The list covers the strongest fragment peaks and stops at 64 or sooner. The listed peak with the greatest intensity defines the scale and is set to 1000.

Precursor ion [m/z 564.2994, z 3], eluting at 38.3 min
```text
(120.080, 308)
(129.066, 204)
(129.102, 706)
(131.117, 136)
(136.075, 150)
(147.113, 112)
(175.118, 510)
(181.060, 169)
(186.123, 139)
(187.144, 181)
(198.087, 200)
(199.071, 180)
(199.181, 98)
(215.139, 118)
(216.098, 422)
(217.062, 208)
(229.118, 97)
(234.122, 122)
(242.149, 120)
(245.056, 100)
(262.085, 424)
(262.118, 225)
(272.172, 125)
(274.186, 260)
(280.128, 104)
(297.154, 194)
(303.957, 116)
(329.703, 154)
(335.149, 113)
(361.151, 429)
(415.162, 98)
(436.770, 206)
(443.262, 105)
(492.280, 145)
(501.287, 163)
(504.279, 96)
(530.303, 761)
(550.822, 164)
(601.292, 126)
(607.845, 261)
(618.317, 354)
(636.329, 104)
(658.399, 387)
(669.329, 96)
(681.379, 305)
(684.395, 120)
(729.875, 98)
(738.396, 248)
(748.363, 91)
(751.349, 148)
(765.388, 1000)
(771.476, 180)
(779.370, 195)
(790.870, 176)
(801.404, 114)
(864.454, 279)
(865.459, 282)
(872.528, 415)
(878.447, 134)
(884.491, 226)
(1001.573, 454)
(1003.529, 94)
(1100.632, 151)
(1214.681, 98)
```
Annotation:
y1 +R: 175.118
y2 +V: 274.186
y5 +GQA: 530.303
y6 +K: 658.399
y6(2+): 329.703
y7 +L: 771.476
y8 +T: 872.528
y8(2+): 436.770
y9 +E: 1001.573
y9(2+): 501.287
y10 +V: 1100.632
y10(2+): 550.822
y11 +N: 1214.681
y11(2+): 607.845
y12(2+) +F: 681.379
y13(2+) +N: 738.396
b2 +TN: 216.098
y9-H2O(2+): 492.280
b2-H2O: 198.087
b2-NH3: 199.071
b11-NH3(2+): 601.292
internal KG: 186.123
internal TL-CO: 187.144
internal TL: 215.139
internal VE: 229.118
internal NF-CO: 234.122
internal NF: 262.118
imm(F): 120.080
Top candidate: TNNFNVETLKGQAVR (confidence 0.99)
Monoisotopic mass: 1689.8798 Da | Neutral mass: 1689.876 Da
Probable co-eluting peptide: M[Oxidation]NVFNTEVR, 2+, precursor 563.27. Ions: b2 262.085, b3 361.151, y4 504.279, y5 618.317, y6 765.388, y7 864.454

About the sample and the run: The analysed material came from Mus musculus. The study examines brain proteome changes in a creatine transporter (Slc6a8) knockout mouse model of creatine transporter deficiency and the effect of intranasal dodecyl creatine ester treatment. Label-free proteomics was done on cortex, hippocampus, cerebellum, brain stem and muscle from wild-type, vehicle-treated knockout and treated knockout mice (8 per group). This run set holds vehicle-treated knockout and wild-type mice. Cleavage enzyme: trypsin. The spectra come from Q Exactive HF, and fragmentation was by HCD.